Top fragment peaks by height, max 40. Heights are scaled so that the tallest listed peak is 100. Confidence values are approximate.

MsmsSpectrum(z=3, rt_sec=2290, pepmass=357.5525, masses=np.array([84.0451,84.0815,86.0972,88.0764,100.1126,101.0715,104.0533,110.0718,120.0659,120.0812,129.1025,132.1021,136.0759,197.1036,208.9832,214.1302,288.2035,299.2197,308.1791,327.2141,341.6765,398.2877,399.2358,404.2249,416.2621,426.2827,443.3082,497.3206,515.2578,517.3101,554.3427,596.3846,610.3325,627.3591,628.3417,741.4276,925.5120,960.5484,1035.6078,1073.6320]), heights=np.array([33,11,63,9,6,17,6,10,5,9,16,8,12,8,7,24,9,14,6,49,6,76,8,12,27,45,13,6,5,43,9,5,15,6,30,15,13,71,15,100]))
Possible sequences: {"GRLVQTQRL": "firm, 99%"}
PTMs: none
Elemental formula: C45H83N17O13
Theoretical neutral mass: 1069.6356 Da
Error: +0.0 ppm
Matched intensity: 56%
Cleavages seen: 7 of 8
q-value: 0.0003
Identified fragments: 84.0451 (imm. Q-17), 86.0972 (imm. L/I), 101.0715 (imm. Q), 132.1021 (y1), 197.1036 (b2-17), 214.1302 (b2), 288.2035 (y2), 299.2197 (a3), 327.2141 (b3), 398.2877 (a4), 399.2358 (y3-17), 416.2621 (y3), 426.2827 (b4), 497.3206 (internal RLVQ), 517.3101 (y4), 554.3427 (b5), 627.3591 (y5-18), 628.3417 (y5-17)

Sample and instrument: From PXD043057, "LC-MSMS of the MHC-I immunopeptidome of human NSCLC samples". Sample origin: Homo sapiens. The sample: material: lung tumor tissue; clinical group: non-small cell lung carcinoma; extract: MHC class I immunoprecipitation (W6/32), eluted peptides. Protease treatment was omitted before the peptides were measured. Spectra from orbitrap.